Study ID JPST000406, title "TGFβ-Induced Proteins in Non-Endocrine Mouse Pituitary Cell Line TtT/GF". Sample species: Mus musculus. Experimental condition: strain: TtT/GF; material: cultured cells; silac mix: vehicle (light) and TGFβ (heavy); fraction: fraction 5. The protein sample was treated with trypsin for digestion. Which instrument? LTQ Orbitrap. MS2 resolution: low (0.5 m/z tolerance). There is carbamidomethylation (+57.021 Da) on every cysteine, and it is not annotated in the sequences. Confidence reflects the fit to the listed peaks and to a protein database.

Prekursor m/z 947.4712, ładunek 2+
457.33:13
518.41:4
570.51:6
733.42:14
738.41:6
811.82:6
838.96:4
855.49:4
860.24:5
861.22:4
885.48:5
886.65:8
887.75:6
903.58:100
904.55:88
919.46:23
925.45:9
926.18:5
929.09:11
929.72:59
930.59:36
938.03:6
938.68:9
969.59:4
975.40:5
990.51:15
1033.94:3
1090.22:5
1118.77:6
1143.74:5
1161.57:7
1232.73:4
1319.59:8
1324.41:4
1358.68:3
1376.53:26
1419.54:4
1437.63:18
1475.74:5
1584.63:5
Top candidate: AISFVGSNQAGEYIFER[+6.0201] - 99%
Modifications: a heavy SILAC label on R17
Formula: C79[13C]6H126N22O27
Theoretical neutral mass: 1892.9364 Da
Share of listed intensity explained: 36%
Cleavages seen: 13 of 16
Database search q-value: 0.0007
Source protein: Methylmalonate-semialdehyde/malonate-semialdehyde dehydrogenase [acylating], mitochondrial (Aldh6a1, Q9EQ20)
Observed mass: 1892.928 Da
Marked peaks:
457.33,y3
518.41,b5
570.51,y4
733.42,y5
738.41,y13^2
811.82,y14^2
855.49,y15^2
886.65,b9-H2O
919.46,y7
938.68,precursor-H2O^2
975.40,b10
990.51,y8
1118.77,y9
1143.74,b12-H2O
1161.57,b12
1232.73,y10
1319.59,y11
1358.68,y12-H2O
1376.53,y12
1419.54,b14-H2O
1437.63,b14
1475.74,y13
1584.63,b15